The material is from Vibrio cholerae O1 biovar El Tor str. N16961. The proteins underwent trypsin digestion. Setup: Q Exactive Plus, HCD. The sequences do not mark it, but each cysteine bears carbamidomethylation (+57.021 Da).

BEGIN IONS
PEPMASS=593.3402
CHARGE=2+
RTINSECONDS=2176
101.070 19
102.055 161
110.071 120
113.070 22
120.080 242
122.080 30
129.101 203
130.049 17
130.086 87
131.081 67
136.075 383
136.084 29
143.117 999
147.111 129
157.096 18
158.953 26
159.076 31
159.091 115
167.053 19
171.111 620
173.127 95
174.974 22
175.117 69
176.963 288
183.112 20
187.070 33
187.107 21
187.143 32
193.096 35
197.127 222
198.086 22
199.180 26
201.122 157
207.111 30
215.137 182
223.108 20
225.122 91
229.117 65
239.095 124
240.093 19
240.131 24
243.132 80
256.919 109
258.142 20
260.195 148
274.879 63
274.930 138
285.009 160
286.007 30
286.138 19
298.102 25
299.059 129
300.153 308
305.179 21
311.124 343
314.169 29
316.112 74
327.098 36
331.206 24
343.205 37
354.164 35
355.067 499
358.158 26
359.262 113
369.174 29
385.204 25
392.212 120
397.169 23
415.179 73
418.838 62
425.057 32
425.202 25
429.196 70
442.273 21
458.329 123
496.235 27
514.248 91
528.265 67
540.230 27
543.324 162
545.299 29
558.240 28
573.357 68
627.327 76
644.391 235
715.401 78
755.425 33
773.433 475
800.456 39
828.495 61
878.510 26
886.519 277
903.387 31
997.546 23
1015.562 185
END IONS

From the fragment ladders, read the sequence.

The precursor is at m/z 593.3402, its charge is 2+, and its neutral mass is 1184.666 Da.

y ladder as read from the C-terminus, with water plus a proton (19.018) as the base:
y1 147.111: +128.093 = K
y2 260.195: +113.084 = L/I
y3 359.262: +99.067 = V
y4 458.329: +99.067 = V
y5 573.357: +115.028 = D
y6 644.391: +71.034 = A
y7 773.433: +129.042 = E
y8 886.519: +113.086 = L/I
y9 1015.562: +129.043 = E
Mass difference, last y ion to MH+: 170.11 = a gap that fits A + V, or G + L/I (order open)

In the b series, reading runs from the N-terminus and begins at a proton (1.007):
b2 171.111: +170.104 = a gap that fits A + V, or G + L/I (order open)
b3 300.153: +129.042 = E

Result: [170.104 Da]ELEADVVLK, incomplete where a mass is shown. L = Leu or Ile.

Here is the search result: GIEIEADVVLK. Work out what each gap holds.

Gap 170.104 -> GI (170.106)
Whole peptide: calculated 1184.665 Da, measured 1184.666.

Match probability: 0.99
Peak labels: 102.055 -> immonium E | 129.101 -> y1-H2O | 130.086 -> y1-NH3 | 143.117 -> a2 | 147.111 -> y1 | 171.111 -> b2 | 260.195 -> y2 | 286.138 -> int(ADV) | 298.102 -> int(EAD-H2O) | 300.153 -> b3 | 314.169 -> int(IEA) | 316.112 -> int(EAD) | 359.262 -> y3 | 385.204 -> int(ADVV) | 415.179 -> int(EADV) | 429.196 -> int(IEAD) | 458.329 -> y4 | 573.357 -> y5 | 644.391 -> y6 | 755.425 -> y7-H2O | 773.433 -> y7 | 886.519 -> y8 | 997.546 -> y9-H2O | 1015.562 -> y9